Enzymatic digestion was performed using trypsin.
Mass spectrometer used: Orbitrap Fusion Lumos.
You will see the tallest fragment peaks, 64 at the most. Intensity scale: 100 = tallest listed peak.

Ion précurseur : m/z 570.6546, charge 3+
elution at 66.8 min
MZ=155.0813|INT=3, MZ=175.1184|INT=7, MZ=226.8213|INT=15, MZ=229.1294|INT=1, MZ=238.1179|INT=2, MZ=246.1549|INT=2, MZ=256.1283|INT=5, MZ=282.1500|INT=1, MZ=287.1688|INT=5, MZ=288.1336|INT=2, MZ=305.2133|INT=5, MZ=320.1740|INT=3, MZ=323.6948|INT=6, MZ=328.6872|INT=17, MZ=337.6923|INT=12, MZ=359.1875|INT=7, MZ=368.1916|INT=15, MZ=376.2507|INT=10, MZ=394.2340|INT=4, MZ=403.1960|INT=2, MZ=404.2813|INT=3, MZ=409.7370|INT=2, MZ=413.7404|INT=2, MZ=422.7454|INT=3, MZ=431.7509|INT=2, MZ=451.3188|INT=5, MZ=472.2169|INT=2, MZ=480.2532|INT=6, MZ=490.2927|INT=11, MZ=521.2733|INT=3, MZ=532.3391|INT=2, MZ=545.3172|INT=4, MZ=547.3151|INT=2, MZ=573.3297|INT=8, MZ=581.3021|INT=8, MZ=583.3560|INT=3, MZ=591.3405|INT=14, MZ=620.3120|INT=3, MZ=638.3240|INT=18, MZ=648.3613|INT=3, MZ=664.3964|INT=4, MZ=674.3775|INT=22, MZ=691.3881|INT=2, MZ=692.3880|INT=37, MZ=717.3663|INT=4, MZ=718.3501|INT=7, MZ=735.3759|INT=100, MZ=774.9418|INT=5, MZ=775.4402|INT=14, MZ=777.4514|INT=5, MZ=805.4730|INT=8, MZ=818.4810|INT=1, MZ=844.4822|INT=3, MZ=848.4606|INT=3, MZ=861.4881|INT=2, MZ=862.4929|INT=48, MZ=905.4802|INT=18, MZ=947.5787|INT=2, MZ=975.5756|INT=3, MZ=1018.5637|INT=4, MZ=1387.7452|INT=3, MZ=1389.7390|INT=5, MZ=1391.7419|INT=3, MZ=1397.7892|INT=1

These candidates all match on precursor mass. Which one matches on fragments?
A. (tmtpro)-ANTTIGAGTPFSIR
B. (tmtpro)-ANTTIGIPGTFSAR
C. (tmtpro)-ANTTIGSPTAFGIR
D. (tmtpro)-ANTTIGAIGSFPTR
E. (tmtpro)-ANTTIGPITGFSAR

(tmtpro)-ANTTIGIPGTFSAR, labeled B. The b and y ion matches total 10 for A, 17 for B, 10 for C, 10 for D and 13 for E.

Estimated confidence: 0.99
Annotated peaks:
y7: 735.3759
b6: 862.4929
b4: 692.3880
b4-H2O: 674.3775
y9: 905.4802
y6: 638.3240
y7++: 368.1916
b3: 591.3405
b2: 490.2927
b1: 376.2507
b3-H2O: 573.3297
b5: 805.4730
y5: 581.3021
y1: 175.1184
y7-H2O++: 359.1875
y7-NH3: 718.3501
y4: 480.2532
internal PGT: 256.1283
tag ion: 305.2133
a4: 664.3964
y10: 1018.5637
y7-H2O: 717.3663
internal PG: 155.0813
y8: 848.4606
b6-H2O: 844.4822
y6-H2O: 620.3120
b7: 975.5756
a7: 947.5787
y2: 246.1549
internal PGTF: 403.1960
internal PGT-H2O: 238.1179
y5-H2O++: 282.1500
y2-NH3: 229.1294